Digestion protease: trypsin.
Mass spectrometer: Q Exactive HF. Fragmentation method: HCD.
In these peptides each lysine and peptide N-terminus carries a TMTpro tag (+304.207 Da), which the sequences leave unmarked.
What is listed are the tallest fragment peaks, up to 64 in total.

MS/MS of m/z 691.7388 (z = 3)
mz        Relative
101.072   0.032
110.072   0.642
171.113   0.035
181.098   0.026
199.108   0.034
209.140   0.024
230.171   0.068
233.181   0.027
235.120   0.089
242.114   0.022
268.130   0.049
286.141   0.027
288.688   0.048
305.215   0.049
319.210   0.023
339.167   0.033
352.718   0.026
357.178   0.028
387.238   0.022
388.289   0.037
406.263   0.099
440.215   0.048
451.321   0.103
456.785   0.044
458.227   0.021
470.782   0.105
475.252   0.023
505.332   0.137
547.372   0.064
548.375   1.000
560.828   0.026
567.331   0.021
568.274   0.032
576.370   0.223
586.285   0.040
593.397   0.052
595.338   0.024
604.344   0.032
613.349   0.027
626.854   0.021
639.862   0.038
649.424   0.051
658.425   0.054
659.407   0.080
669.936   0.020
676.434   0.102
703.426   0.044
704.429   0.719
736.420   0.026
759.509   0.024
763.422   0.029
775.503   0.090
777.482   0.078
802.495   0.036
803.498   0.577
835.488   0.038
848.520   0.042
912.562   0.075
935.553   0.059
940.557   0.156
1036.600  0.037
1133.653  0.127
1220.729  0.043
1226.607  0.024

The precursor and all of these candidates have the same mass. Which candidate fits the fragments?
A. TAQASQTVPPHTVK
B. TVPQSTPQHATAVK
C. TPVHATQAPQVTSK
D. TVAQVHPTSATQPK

(D)

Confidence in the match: 99%
Ion assignments: 101.07 [imm(Q)] | 110.07 [imm(H)] | 171.11 [internal VA] | 181.10 [internal PT-H2O] | 199.11 [internal PT] | 235.12 [internal HP] | 268.13 [internal PTS-H2O] | 286.14 [internal PTS] | 305.22 [intact tag] | 357.18 [internal PTSA] | 406.26 [b1] | 451.32 [y1] | 458.23 [internal PTSAT] | 470.78 [b6++] | 505.33 [b2] | 548.38 [y2] | 560.83 [b8-H2O++] | 567.33 [y8++] | 576.37 [b3] | 586.29 [internal PTSATQ] | 604.34 [b9-H2O++] | 613.35 [b9++] | 626.85 [y9-H2O++] | 639.86 [b10-H2O++] | 658.43 [y3-H2O] | 659.41 [y3-NH3] | 676.43 [y3] | 704.43 [b4] | 763.42 [b12++] | 775.50 [a5] | 777.48 [y4] | 803.50 [b5] | 848.52 [y5] | 912.56 [a6] | 935.55 [y6] | 940.56 [b6] | 1036.60 [y7] | 1133.65 [y8]